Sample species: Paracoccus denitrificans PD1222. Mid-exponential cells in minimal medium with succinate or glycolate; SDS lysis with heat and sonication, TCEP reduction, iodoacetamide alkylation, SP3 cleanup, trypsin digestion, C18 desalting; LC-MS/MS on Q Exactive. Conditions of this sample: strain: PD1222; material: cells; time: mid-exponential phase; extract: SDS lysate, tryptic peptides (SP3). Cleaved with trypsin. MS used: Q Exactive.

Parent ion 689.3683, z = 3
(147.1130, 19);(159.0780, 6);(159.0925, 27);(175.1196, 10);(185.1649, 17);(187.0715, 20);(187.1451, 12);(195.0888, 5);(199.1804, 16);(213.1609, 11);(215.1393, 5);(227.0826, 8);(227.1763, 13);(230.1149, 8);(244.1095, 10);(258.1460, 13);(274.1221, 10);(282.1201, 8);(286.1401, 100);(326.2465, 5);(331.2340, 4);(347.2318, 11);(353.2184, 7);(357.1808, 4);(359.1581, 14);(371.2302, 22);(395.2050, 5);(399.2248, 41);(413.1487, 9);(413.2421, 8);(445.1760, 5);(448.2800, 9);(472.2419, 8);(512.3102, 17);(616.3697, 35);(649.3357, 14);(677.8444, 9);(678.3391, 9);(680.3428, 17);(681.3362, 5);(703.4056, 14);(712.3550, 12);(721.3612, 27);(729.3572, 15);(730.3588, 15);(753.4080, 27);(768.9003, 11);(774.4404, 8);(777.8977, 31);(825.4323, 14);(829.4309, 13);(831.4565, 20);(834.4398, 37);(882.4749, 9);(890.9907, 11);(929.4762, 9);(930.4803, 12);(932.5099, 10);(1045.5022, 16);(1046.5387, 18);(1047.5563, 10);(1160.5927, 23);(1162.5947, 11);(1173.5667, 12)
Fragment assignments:
- y1, 147.1130
- a2, 159.0780
- int. VI-CO, 185.1649
- b2, 187.0715
- int. GH, 195.0888
- int. IL-CO, 199.1804
- int. VI, 213.1609
- int. IL, 227.1763
- int. TGA, 230.1149
- a3, 258.1460
- int. SGH, 282.1201
- b3, 286.1401
- int. VIL, 326.2465
- y3, 347.2318
- int. SPAT, 357.1808
- a4, 371.2302
- int. ISGH, 395.2050
- b4, 399.2248
- y4, 448.2800
- b5, 512.3102
- y6, 616.3697
- y14(2+), 649.3357
- y15(2+), 677.8444
- y7, 703.4056
- y16-H2O(2+), 712.3550
- y16(2+), 721.3612
- y17-H2O(2+), 768.9003
- y8, 774.4404
- y17(2+), 777.8977
- y18-H2O(2+), 825.4323
- y9, 831.4565
- y18(2+), 834.4398
- y19-NH3(2+), 882.4749
- y19(2+), 890.9907
- y10, 932.5099
- y12, 1046.5387
- y13, 1160.5927
First choice: ADVILISGHNGGTGASPATSIK, probability 99%
Modified residues: none
Calculated mass: 2065.0804 Da
Explained intensity: 68%
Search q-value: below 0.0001
Protein match: Glutamate synthase [NADPH] large chain (Pden_0488, A1AZA6)
Protein positions: 1051-1072
Order not shown by the fragments: A1-D2, P17-A18, S20-I21